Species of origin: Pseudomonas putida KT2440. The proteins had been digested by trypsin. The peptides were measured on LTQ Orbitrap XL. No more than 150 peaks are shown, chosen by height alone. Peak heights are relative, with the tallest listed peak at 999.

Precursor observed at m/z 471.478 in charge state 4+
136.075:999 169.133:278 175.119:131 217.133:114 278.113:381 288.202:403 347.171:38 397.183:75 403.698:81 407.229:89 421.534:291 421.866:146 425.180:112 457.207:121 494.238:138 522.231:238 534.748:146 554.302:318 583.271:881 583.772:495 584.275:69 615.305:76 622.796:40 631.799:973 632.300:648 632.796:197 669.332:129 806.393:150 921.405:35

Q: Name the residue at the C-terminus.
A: Arginine, written R.

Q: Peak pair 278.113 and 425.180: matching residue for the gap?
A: The interval measures 147.067 and matches phenylalanine (F), residue mass 147.068.

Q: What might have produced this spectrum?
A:
- GGYFPVPPFDHDHEIR: 99%

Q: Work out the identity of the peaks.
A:
175.119: y1
288.202: y2
554.302: y4
669.332: y5
806.393: y6
403.698: y6 2+
921.405: y7
534.748: y8 2+
583.271: y9 2+
631.799: y10 2+
421.534: y10 3+
278.113: b3
425.180: b4
522.231: b5
622.796: y10-H2O 2+
397.183: a4
494.238: a5
457.207: int(PPFD)
136.075: imm(Y)
421.866: y10 3+ iso1
583.772: y9 2+ iso1
584.275: y9 2+ iso2
632.300: y10 2+ iso1
632.796: y10 2+ iso2